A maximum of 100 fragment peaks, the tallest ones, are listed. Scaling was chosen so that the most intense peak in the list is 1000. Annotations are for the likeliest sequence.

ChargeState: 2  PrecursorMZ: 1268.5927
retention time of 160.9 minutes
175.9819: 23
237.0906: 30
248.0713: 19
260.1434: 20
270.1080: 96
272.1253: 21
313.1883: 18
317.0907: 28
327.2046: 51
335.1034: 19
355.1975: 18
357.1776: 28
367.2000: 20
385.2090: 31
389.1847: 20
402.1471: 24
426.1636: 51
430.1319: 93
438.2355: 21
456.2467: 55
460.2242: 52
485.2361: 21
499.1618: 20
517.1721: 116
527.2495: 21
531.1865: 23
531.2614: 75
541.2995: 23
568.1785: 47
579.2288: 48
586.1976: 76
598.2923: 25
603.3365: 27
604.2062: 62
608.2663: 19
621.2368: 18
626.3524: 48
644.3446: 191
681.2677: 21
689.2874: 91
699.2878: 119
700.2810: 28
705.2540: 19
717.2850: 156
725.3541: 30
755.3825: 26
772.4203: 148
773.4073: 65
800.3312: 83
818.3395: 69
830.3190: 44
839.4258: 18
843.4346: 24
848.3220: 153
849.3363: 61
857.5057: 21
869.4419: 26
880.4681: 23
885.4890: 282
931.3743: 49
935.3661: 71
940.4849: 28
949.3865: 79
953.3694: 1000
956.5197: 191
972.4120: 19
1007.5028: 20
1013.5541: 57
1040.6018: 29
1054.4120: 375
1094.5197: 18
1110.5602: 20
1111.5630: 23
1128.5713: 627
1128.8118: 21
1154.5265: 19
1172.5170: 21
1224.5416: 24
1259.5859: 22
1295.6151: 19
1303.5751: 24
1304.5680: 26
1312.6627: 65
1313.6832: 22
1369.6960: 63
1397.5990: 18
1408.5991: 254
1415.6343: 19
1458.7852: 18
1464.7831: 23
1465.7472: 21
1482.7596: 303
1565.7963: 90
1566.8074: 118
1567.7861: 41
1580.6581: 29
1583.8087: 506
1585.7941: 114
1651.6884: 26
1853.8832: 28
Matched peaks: y(2) (237.0906), internal C(+57.02)S (248.0713), b(2) (260.1434), internal GDP (270.1080), internal EAA (272.1253), internal ALQ (313.1883), internal C(+57.02)SS-H2O (317.0907), internal C(+57.02)SS (335.1034), internal PSGI (355.1975), internal IAGD (357.1776), internal EAAL (385.2090), b(3) (389.1847), internal PSGIT (456.2467), b(4) (460.2242), internal PGDC(+57.02)S (517.1721), b(5) (531.2614), internal PGDC(+57.02)SS (604.2062), b(6) (644.3446), b(7)-NH3 (755.3825), b(18)++ (869.4419), b(8) (885.4890), y(9)-H2O (935.3661), y(9) (953.3694), b(9) (956.5197), b(10) (1013.5541), y(10) (1054.4120), b(11)-H2O (1110.5602), b(11)-NH3 (1111.5630), b(11) (1128.5713), y(12) (1224.5416), parent-H2O++ (1259.5859), b(13)-NH3 (1295.6151), b(13) (1312.6627), b(14) (1369.6960), y(14) (1408.5991), b(15)-NH3 (1465.7472), b(15) (1482.7596), b(16)-H2O (1565.7963), b(16)-NH3 (1566.8074), y(16) (1580.6581), b(16) (1583.8087), y(17) (1651.6884)
Match: MKEAALQIAGDPSGITPGDC(+57.02)SSLMS, probability 99%
Modifications: carbamidomethylation on C20
Chemical formula: C104H174N28O39S3
Monoisotopic mass: 2535.1655 Da
Mass error: +2.1 ppm
Backbone bonds with an ion: 15 of 24
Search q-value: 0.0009
Measured neutral mass: 2535.171 Da
Termini: one end was not made by the enzyme

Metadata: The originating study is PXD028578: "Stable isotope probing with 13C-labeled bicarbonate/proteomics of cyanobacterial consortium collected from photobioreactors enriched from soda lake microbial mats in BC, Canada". Recorded for this sample: organism: cyanobacterial consortium (Candidatus Phormidium alkaliphilum with heterotrophic bacteria); material: cell pellet; treatment: 13C-bicarbonate (2% 13C); setting: stirred photobioreactor, 16:8 h light:dark. Proteins were proteolysed with trypsin. These are HCD spectra acquired on Q Exactive.